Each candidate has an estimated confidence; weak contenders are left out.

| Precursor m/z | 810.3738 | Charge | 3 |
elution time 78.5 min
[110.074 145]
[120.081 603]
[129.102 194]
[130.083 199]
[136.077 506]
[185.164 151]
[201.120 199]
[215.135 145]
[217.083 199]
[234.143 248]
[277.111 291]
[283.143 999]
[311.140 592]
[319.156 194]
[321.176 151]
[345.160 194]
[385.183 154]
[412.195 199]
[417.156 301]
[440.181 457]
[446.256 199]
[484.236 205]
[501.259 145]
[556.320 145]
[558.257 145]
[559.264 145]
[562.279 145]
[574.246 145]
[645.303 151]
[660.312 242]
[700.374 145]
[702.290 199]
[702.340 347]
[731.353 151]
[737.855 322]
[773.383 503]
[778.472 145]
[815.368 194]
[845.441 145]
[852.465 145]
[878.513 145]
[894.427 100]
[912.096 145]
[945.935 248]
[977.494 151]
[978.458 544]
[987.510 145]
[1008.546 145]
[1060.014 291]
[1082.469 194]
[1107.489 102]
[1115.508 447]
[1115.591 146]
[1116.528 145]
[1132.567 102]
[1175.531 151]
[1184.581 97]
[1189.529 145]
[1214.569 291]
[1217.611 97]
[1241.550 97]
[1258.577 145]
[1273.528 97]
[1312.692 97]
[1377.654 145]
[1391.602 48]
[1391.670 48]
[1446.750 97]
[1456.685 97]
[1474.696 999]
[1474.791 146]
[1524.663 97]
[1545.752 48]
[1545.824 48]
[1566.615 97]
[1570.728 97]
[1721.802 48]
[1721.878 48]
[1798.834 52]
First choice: YFEVTDEAPYVHYLSMYSSK
Conf.: 99%
Molecular formula: C113H157N23O35S
Error: +2.6 ppm
Backbone bonds with an ion: 12 of 19
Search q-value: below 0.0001
Measured neutral mass: 2428.100 Da
Order not fixed by the main ion series: Y1-F2, T5-E7, Y13-M16, S19-K20
Fragment assignments:
120.081	Imm-F
129.102	y1-H2O
136.077	Imm-Y
217.083	int. TD
234.143	y2
283.143	a2
311.140	b2
321.176	y3
440.181	b3
484.236	y4
558.257	y9 2+
660.312	int. PYVHY
737.855	y12 2+
773.383	y13 2+
945.935	y16 2+
978.458	y8
1115.508	y9
1214.569	y10
1377.654	y11
1456.685	y12-H2O
1474.696	y12
1545.752	y13

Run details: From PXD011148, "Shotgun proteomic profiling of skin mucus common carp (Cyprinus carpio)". The sample was obtained from Cyprinus carpio. Sample conditions: material: skin mucus; treatment: non-exposed control; group: non-exposed control. Protease used: trypsin. The spectra were recorded on TripleTOF 5600.